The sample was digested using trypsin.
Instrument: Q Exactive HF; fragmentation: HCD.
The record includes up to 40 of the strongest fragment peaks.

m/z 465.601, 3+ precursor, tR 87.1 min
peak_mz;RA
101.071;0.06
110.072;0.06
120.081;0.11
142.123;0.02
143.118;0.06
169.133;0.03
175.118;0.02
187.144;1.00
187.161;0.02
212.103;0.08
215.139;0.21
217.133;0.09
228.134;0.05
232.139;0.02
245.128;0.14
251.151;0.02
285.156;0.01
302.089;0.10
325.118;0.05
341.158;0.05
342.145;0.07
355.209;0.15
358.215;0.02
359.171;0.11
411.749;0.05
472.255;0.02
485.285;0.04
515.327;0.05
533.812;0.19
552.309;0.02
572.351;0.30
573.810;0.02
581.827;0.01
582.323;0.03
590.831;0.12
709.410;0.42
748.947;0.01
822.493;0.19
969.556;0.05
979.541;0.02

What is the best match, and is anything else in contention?
TLNPFIHGGLLGR (99%)

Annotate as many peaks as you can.
110.072 = imm. H | 120.081 = imm. F | 175.118 = y1 | 187.144 = a2 | 212.103 = internal-NP | 215.139 = b2 | 217.133 = internal-PF-CO | 228.134 = internal-LN | 232.139 = y2 | 245.128 = internal-PF | 251.151 = internal-IH | 355.209 = y7++ | 358.215 = internal-PFI | 359.171 = internal-NPF | 411.749 = y8++ | 472.255 = internal-LNPF | 485.285 = y9++ | 515.327 = y5 | 533.812 = y10++ | 572.351 = y6 | 573.810 = b11-NH3++ | 582.323 = b11++ | 590.831 = y11++ | 709.410 = y7 | 822.493 = y8 | 969.556 = y9

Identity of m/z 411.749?
The peak at m/z 411.749 belongs to y8++, i.e. the last 8 residues (IHGGLLGR), charge 2+.

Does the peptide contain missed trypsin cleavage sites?
No, none.